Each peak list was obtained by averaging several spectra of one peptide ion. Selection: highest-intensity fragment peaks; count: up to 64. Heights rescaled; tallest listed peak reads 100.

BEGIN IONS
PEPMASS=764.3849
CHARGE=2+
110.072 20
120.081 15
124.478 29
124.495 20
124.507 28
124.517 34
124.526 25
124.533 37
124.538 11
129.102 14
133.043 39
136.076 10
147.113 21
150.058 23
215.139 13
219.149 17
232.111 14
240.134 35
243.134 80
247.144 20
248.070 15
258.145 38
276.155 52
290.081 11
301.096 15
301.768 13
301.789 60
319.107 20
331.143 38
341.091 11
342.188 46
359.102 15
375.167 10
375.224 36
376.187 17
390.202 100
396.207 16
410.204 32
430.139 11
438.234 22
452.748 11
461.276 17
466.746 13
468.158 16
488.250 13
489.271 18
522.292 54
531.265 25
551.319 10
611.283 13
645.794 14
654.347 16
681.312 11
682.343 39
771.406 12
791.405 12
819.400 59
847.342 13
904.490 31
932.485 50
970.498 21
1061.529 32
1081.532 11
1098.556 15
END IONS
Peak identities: {"147.11": "y1", "438.23": "y3", "551.32": "y4", "771.41": "y6", "970.50": "y8", "1098.56": "y9", "331.14": "b3", "129.10": "y1-18", "258.15": "y2-17", "1081.53": "y9-17", "133.04": "imm C(cam)", "136.08": "imm Y"}
Best match: LGC[Carbamidomethyl]VQAQGYLYQK, fairly confident
Modifications: carbamidomethylation on C3; Chemical formula: C68H106N18O20S; Calculated monoisotopic mass: 1526.7551 Da; Explained intensity: 16%; Bond coverage: 7 of 12; Source protein: Probable cyclic di-GMP phosphodiesterase PdeI (pdeI, P75800); Location: 754-766; Taxon: Escherichia coli; Order taken from the database: L1-C3, A6-Q7, G8-Y9, Y11-Q12

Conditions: The sample originates from Escherichia coli. Ions fragmented via HCD.